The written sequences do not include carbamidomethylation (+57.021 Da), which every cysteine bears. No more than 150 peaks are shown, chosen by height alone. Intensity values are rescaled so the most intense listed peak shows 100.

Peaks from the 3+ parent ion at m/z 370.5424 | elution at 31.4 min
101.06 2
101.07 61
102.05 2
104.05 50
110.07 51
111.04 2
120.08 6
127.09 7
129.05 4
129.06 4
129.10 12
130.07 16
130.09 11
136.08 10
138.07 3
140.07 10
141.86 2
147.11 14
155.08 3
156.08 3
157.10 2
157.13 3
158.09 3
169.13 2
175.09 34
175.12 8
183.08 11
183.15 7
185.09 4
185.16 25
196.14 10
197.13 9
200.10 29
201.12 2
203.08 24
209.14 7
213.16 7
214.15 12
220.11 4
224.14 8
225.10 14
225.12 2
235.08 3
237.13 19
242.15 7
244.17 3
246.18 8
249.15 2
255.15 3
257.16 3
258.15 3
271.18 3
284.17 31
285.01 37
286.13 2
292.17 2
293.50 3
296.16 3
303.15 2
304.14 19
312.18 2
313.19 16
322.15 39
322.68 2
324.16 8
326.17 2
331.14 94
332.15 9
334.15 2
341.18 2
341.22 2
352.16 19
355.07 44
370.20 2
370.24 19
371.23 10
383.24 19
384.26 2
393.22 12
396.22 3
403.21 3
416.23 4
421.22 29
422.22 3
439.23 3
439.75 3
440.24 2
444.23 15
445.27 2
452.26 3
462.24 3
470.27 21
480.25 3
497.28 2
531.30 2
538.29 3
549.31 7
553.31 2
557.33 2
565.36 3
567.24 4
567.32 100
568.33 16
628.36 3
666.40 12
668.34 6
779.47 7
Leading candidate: MAQLVPSHVK [almost certain, 99%]
Mods: none | Chemical formula: C49H84N14O13S | Calculated monoisotopic mass: 1108.6063 Da | Mass error: -0.8 ppm | Intensity explained: 70% | Bond coverage: 8 of 9 | Protein match: Epoxide hydrolase 1 (EPHX1, P07099) | Protein positions: 235-244 | Organism: Homo sapiens | Measured neutral mass: 1108.605 Da | Cleavage: one end was not made by the enzyme | Stretches of unproven order: M1-A2
Explained peaks: y1 at 147.11; y2 at 246.18; y3 at 383.24; y4 at 470.27; y5 at 567.32; y5²⁺ at 284.17; y6 at 666.40; y7 at 779.47; b2 at 203.08; b3 at 331.14; b4 at 444.23; y1-H2O at 129.10; y1-NH3 at 130.09; y4-H2O at 452.26; y5-H2O at 549.31; y8-H2O²⁺ at 445.27; a2 at 175.09; a3 at 303.15; a4 at 416.23; internal PS-CO at 157.10; internal VP-CO at 169.13; internal PS at 185.09; internal LV-CO at 185.16; internal VP at 197.13; internal AQ at 200.10; internal HV-CO at 209.14; internal LV at 213.16; internal QL-CO at 214.15; internal SH at 225.10; internal HV at 237.13; internal QL at 242.15; internal PSH-H2O at 304.14; internal AQL at 313.19; internal PSH at 322.15; internal SHV at 324.16; internal QLV at 341.22; internal VPSH at 421.22; imm(Q) at 101.07; imm(M) at 104.05; imm(H) at 110.07; b3 isotope at 332.15; internal VPSH isotope at 422.22; y5 isotope at 568.33

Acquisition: Species sampled: Homo sapiens. Sample details: material: tumor tissue; clinical group: adamantinomatous craniopharyngioma. Proteins were subjected to digestion with trypsin. Which instrument and fragmentation? Q Exactive Plus and HCD.